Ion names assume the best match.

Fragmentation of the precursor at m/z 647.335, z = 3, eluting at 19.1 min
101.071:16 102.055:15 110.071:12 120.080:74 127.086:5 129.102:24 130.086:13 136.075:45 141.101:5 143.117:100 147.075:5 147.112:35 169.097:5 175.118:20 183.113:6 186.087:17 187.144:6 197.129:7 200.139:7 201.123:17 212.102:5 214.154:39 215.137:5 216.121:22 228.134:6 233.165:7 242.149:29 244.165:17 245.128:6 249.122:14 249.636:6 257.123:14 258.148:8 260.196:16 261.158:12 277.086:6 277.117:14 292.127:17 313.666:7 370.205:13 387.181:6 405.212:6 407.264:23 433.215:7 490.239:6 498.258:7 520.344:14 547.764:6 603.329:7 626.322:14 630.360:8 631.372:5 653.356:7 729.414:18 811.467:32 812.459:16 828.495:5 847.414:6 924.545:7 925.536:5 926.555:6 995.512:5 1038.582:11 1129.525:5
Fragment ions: {"y1 +K": 147.112, "y2 +I": 260.196, "y3 +F": 407.264, "y4 +L": 520.344, "y6 +YQ": 811.467, "y7 +L": 924.545, "y8 +N": 1038.582, "b2 +(cam)-IA": 242.149, "b3 +Q": 370.205, "b4 +Q": 498.258, "b5 +Q": 626.322, "b9": 1129.525, "y1-H2O": 129.102, "y1-NH3": 130.086, "y5-NH3": 631.372, "a1": 143.117, "a2": 214.154, "internal NL-CO": 200.139, "internal NL": 228.134, "internal LF-CO": 233.165, "internal QQ": 257.123, "internal LF": 261.158, "internal M(ox)E": 277.086, "internal YQ": 292.127, "internal LYQ": 405.212, "immonium Q": 101.071, "immonium E": 102.055, "immonium F": 120.080, "immonium Y": 136.075}
Best match: (cam)-IAQQQM(ox)ENLYQLFIK
Match confidence: moderate, 70%

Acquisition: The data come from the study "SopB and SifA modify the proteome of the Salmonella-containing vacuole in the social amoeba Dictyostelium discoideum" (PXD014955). Organisms in this study: Dictyostelium discoideum and Salmonella enterica subsp. enterica serovar Typhimurium str. 14028S. Recorded for this sample: fraction: gel slice 6. Enzymatic digestion was performed using trypsin. Acquired on Q Exactive with HCD.